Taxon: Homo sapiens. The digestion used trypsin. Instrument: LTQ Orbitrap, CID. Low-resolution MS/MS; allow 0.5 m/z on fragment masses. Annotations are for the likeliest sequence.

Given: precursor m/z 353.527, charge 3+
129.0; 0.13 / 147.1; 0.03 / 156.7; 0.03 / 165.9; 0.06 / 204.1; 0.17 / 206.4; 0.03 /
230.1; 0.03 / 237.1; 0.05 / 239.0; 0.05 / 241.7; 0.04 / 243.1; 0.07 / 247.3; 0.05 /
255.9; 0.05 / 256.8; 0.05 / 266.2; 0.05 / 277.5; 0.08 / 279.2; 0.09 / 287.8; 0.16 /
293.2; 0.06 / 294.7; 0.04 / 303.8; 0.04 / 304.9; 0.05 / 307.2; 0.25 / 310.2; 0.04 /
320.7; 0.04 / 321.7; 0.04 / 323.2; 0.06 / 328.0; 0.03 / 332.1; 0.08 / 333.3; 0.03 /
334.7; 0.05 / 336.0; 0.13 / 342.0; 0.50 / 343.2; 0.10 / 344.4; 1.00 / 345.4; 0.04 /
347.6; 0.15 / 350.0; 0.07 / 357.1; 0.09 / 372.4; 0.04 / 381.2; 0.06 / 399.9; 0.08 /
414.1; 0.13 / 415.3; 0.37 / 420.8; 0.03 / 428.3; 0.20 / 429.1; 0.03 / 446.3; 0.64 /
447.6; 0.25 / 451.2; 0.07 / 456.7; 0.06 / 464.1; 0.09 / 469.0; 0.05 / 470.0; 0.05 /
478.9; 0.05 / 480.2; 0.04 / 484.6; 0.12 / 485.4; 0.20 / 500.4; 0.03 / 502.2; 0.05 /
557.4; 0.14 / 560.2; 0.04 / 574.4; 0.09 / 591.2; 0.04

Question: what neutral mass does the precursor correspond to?
The value is 1057.559 Da, the product of (m/z − 1.00728) and 3.

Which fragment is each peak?
147.1 [y1], 204.1 [y2], 446.3 [y4], 574.4 [y5], 287.8 [y5++], 357.1 [b3], 414.1 [b4], 485.4 [b5], 307.2 [b6++], 129.0 [y1-H2O], 428.3 [b8++ or y4-H2O], 347.6 [parent-H2O+++]

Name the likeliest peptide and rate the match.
{"KVEGAQNQGK": "99%"}